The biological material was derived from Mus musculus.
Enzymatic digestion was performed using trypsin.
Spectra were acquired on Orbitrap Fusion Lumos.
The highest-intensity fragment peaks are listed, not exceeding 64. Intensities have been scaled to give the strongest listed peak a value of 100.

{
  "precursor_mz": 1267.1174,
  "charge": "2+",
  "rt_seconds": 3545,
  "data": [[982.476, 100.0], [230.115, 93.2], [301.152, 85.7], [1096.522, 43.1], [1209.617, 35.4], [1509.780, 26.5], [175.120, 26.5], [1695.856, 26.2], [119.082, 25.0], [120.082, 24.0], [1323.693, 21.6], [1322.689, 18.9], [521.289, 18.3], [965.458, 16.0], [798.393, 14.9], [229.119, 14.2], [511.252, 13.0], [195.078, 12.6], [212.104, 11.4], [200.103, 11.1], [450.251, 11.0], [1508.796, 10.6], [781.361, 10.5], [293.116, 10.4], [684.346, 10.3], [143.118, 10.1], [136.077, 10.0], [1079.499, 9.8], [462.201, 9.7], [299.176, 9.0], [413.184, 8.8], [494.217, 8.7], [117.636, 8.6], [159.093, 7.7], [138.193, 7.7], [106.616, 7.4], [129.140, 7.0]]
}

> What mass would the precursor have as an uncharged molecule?
A neutral mass of 2532.220 Da follows from (m/z − 1.00728) × 2.

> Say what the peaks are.
175.120 y1 +R
450.251 y3 +FQ
521.289 y4 +A
684.346 y5 +Y
798.393 y6 +N
982.476 y8 +PS
1096.522 y9 +N
1209.617 y10 +L
1322.689 y11 +I
1508.796 y12 +W
230.115 b2 +TQ
301.152 b3 +A
781.361 y6-NH3
965.458 y8-NH3
1079.499 y9-NH3
212.104 b2-H2O
511.252 b5-H2O
200.103 int QA
229.119 int VE
293.116 int EY
299.176 int QAV
462.201 int PSNY
120.082 imm F
136.077 imm Y
159.093 imm W
1323.693 y11 isotope

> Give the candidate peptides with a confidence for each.
1. TQAVEYFGEWILNPSNYAFQR: 99%